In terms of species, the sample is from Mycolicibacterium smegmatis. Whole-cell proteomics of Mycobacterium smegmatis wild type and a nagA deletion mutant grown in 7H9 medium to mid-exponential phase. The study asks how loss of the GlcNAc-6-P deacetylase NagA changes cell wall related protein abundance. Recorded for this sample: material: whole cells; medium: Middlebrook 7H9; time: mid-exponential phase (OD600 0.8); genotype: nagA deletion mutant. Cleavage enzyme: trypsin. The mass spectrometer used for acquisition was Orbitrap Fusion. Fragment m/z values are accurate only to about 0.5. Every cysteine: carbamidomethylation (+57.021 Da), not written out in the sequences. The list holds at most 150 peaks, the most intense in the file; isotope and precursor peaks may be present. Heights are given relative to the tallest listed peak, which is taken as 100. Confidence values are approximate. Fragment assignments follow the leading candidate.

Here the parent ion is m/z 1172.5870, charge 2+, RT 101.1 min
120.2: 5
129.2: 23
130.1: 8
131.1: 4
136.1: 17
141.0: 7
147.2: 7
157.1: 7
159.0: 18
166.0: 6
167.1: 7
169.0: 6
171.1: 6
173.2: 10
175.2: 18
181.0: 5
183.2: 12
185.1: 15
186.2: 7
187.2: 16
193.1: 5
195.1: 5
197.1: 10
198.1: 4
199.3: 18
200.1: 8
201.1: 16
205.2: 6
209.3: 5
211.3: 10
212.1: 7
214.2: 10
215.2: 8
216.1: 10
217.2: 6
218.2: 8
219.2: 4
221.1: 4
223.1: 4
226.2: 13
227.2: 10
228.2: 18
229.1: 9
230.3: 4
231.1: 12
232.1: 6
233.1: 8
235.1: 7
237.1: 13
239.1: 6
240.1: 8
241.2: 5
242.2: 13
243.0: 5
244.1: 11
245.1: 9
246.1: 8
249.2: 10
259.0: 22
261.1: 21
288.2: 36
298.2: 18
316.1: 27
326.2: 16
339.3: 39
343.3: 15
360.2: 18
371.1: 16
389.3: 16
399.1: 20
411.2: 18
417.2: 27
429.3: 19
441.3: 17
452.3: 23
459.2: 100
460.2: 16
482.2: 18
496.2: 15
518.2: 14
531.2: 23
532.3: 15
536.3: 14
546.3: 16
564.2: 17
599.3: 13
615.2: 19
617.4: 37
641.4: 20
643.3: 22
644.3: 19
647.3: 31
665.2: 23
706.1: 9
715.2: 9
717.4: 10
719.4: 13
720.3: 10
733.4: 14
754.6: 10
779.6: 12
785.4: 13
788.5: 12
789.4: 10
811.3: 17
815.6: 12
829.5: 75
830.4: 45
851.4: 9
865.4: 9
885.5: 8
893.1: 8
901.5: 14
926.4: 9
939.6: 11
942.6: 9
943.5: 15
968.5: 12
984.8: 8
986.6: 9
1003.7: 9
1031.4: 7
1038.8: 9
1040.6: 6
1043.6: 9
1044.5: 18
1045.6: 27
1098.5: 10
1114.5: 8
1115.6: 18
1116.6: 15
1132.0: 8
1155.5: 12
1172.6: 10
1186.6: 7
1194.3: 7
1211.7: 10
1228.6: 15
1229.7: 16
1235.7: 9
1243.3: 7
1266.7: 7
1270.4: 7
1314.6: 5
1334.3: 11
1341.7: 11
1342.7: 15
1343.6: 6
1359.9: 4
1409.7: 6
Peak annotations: 147.2 -> y1+ +K, 261.1 -> y3+ +GG, 459.2 -> y5+ +PT, 617.4 -> y7+ +GT, 829.5 -> y9+ +PD, 943.5 -> y10+ +N, 1044.5 -> y11+ +T, 1115.6 -> y12+ +A, 1228.6 -> y13+ +L, 1341.7 -> y14+ +L, 159.0 -> b2+ +TG, 288.2 -> b3+ +E, 417.2 -> b4+ +E, 564.2 -> b5+ +F, 665.2 -> b6+ +T, 1116.6 -> b10+, 1229.7 -> b11+ +L, 129.2 -> y1-H2O+, 187.2 -> y2-NH3+, 244.1 -> y3-NH3+, 441.3 -> y5-H2O+, 599.3 -> y7-H2O+, 399.1 -> b4-H2O+, 546.3 -> b5-H2O+, 647.3 -> b6-H2O+, 986.6 -> b9-NH3+, 1211.7 -> b11-H2O+, 389.3 -> a4+, 536.3 -> a5+, 1098.5 -> b10-H2O+ or y12-NH3+, 120.2 -> imm(F), 460.2 -> y5+ isotope, 830.4 -> y9+ isotope
Interpretation: TGEEFTPLQLLATNPDGTPTGGK (confident)
Modified residues: none | Molecular formula: C102H162N26O37 | Explained intensity: 37% | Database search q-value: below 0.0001 | Source protein: Multifunctional 2-oxoglutarate metabolism enzyme (kgd, A0R2B1) | Protein positions: 920-942 | Neutral mass: 2343.159 Da | Stretches of unproven order: T1-G2, P7-Q9, P15-D16, G17-T18, P19-T20